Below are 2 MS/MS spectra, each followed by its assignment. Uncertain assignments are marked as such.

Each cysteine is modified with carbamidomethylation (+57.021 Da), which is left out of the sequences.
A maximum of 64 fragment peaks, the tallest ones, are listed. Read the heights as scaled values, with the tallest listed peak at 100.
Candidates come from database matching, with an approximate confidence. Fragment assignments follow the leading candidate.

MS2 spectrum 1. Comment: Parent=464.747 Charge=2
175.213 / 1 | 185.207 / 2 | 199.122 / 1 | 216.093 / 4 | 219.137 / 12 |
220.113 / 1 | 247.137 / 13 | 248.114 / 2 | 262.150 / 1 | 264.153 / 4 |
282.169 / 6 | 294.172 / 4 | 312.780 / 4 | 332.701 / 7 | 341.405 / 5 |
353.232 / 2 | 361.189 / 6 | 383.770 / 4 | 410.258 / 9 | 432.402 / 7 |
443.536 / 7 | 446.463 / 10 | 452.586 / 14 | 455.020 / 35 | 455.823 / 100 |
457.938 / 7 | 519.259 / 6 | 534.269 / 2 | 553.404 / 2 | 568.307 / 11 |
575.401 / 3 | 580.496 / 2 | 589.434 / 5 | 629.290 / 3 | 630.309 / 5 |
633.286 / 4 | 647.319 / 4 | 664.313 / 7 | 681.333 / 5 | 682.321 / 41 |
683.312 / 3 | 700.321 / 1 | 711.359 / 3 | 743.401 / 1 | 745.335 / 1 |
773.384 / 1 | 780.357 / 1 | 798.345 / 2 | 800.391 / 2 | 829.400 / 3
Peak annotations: 247.14 b2, 282.17 y2, 361.19 b3, 519.26 b5, 568.31 y6, 629.29 b7-H2O, 630.31 b7-NH3, 647.32 b7, 829.40 y8
First choice: VFNTGGAPR(+10) (80%) or something else (20%)

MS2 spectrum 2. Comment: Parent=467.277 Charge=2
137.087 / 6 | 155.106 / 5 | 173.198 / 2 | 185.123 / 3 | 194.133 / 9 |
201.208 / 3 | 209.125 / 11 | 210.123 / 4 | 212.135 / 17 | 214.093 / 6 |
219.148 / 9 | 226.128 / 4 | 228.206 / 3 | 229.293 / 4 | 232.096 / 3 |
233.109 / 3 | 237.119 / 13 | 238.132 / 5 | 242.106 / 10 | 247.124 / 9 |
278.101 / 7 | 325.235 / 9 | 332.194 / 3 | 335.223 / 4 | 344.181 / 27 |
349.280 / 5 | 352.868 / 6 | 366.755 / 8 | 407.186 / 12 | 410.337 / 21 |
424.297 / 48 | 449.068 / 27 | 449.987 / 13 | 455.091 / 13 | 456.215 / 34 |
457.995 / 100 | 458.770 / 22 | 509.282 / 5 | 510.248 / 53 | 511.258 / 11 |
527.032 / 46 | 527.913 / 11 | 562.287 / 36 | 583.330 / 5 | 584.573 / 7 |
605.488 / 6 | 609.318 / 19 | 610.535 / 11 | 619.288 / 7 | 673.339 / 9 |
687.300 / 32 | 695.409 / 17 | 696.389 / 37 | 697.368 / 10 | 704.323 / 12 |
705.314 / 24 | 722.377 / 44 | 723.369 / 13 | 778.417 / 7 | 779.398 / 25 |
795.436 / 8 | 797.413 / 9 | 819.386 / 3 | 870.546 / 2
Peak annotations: 194.13 y2-H2O, 325.24 y3, 424.30 y4, 510.25 b4, 511.26 b4 13C, 609.32 b5
First choice: R(+10)VEDVLGK(+8) (65%) or something else (35%)

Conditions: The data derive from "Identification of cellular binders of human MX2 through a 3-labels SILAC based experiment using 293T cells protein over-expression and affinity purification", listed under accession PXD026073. Taxon: Homo sapiens. The sample: strain: 293T; material: cell lysate; extract: streptavidin affinity purification. Proteins were cut into peptides with trypsin. Instrument: LTQ Orbitrap Velos. These are deconvoluted peaks, so an ion of higher charge, the precursor included, can appear at its 1+ m/z.